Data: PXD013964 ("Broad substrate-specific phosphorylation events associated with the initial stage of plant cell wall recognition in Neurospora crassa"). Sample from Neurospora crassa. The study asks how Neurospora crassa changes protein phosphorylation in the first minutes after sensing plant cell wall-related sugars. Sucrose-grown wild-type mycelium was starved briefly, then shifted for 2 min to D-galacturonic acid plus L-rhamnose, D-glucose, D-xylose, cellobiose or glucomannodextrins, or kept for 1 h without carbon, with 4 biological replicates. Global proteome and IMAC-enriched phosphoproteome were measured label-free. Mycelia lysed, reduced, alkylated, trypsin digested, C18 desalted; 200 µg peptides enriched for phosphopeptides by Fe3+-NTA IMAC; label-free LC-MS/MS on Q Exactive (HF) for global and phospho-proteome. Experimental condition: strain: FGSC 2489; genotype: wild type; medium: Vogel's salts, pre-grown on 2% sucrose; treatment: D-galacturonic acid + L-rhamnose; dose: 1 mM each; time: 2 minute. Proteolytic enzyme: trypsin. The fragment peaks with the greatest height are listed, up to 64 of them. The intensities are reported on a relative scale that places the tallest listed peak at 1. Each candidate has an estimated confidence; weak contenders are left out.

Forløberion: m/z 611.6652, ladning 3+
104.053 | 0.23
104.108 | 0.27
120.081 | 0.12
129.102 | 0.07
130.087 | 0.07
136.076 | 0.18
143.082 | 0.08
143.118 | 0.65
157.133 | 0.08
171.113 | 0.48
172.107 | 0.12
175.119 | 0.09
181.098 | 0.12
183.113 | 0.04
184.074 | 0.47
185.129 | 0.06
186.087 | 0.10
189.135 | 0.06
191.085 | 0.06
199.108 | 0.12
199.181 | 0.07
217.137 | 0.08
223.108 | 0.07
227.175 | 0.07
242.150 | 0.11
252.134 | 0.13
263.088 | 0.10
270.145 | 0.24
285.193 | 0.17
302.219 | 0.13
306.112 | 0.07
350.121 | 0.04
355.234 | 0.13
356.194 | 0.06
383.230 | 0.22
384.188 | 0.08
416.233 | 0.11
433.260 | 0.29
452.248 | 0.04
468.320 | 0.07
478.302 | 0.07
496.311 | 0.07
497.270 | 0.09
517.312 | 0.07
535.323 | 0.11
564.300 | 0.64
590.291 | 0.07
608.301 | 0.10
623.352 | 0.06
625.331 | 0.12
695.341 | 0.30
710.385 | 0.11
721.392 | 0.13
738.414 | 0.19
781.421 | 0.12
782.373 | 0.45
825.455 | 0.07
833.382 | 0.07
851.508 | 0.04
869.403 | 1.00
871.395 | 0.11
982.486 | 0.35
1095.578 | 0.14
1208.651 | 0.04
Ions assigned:
- 189.14: y1 +R[+14.0157]
- 302.22: y2 +L
- 433.26: y3 +M
- 564.30: y4 +M
- 695.34: y5 +M
- 782.37: y6 +S
- 869.40: y7 +S
- 982.49: y8 +L
- 1095.58: y9 +L
- 1208.65: y10 +L
- 171.11: b2 +GL
- 242.15: b3 +A
- 356.19: b4 +N
- 625.33: b7 +PTA
- 738.41: b8 +L
- 172.11: y1-NH3
- 285.19: y2-NH3
- 416.23: y3-NH3
- 608.30: b7-NH3
- 721.39: b8-NH3
- 143.12: a2
- 157.13: int LA-CO
- 181.10: int PT-H2O
- 185.13: int LA
- 186.09: int AN
- 199.11: int PT
- 199.18: int LL-CO
- 227.18: int LL
- 252.13: int PTA-H2O
- 263.09: int MM
- 270.15: int PTA
- 306.11: int SSM
- 350.12: int SMM
- 383.23: int PTAL
- 384.19: int ANPT
- 496.31: int PTALL
- 104.05: imm. M
Likeliest peptide: GLANPTALLLSSMMMLR[+14.0157] [0.90]
Mods: methylation on R17
Calculated monoisotopic mass: 1831.9722 Da
Error: +0.8 ppm
Share of listed intensity explained: 72%
Bond coverage: 13 of 16
Source protein: Isocitrate dehydrogenase [NAD] subunit 2, mitochondrial (tca-4, Q7S9K8)
Protein positions: 317-333
Taxon: Neurospora crassa
Precursor neutral mass: 1831.974 Da
Order taken from the database: G1-L2, P5-A7